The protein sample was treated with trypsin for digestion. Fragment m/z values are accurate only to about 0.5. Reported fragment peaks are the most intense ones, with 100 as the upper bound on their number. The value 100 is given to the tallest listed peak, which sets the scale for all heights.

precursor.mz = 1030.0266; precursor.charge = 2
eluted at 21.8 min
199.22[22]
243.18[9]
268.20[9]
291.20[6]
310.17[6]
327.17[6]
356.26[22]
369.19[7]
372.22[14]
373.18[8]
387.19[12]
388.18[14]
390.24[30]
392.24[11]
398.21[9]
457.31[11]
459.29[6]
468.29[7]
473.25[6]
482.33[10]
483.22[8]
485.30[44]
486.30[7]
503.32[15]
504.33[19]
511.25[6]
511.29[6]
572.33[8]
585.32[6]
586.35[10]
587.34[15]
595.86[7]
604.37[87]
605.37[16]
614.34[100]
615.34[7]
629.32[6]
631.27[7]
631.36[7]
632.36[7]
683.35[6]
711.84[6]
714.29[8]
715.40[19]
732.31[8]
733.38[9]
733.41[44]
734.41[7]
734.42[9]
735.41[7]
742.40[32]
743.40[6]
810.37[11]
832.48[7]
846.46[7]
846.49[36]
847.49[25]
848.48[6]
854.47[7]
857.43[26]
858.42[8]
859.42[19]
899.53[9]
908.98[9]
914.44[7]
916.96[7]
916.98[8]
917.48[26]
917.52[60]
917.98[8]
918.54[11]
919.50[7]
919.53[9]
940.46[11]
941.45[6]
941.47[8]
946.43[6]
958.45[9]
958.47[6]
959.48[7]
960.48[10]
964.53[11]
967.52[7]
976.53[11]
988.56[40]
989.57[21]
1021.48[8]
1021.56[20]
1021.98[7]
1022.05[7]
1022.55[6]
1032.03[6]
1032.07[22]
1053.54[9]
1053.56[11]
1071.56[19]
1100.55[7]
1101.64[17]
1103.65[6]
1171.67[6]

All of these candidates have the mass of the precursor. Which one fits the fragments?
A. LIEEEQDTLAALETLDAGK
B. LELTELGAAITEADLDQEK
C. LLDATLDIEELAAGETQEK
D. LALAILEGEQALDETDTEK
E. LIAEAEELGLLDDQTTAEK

A

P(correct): 99%
Matched peaks:
390.24: y4
503.32: y5
604.37: y6
733.41: y7
846.49: y8
917.52: y9
459.29: y9²⁺
988.56: y10
1101.64: y11
916.98: y17²⁺
356.26: b3
485.30: b4
614.34: b5
742.40: b6
857.43: b7
958.45: b8
1071.56: b9
372.22: y4-H2O
587.34: y6-NH3
715.40: y7-H2O
899.53: y9-H2O
940.46: b8-H2O
1053.56: b9-H2O
199.22: a2
457.31: a4
586.35: a5 or y6-H2O
605.37: y6 iso1
615.34: b5 iso1
734.41: y7 iso1
743.40: b6 iso1
858.42: b7 iso1
989.57: y10 iso1